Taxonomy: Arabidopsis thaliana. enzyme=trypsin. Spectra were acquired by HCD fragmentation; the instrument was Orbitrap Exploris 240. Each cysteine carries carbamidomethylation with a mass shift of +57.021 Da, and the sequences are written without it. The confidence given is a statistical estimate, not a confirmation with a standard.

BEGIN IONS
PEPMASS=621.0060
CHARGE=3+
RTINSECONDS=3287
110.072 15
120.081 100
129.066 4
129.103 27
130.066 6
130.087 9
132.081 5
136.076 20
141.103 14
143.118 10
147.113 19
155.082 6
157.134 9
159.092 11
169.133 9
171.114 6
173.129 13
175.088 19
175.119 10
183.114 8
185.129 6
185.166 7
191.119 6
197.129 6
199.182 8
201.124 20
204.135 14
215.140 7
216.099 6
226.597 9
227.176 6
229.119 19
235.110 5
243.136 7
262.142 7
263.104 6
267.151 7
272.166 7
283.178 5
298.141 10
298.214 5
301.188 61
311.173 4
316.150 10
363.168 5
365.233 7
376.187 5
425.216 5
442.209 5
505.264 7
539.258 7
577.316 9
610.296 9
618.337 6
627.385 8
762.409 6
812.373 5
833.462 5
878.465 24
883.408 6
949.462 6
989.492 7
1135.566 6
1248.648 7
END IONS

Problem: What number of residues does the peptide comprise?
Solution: Length: 16 residues.

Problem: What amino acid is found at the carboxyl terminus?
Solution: K (lysine).

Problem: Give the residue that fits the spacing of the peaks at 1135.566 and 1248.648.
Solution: Observed 113.082, residue mass 113.084, matched to leucine or isoleucine (L/I).

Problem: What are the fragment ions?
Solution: [(129.103, "y1-H2O"), (130.087, "y1-NH3"), (136.076, "immonium Y"), (147.113, "y1"), (201.124, "a2"), (229.119, "b2"), (262.142, "y2"), (298.141, "b3-H2O"), (298.214, "int(LAL)"), (316.150, "b3"), (505.264, "y4"), (878.465, "y7"), (989.492, "y8-NH3"), (1135.566, "y9"), (1248.648, "y10")]

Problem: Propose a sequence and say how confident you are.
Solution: LDSLALLEQPYIKDDK
Match probability: 99%

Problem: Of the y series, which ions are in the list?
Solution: y1, y2, y4, y7, y9 and y10.

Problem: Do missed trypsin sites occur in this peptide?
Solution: 1, after K13.

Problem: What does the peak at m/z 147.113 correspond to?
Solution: m/z 147.113 is due to y1, that is, the last residue (K), charge 1+.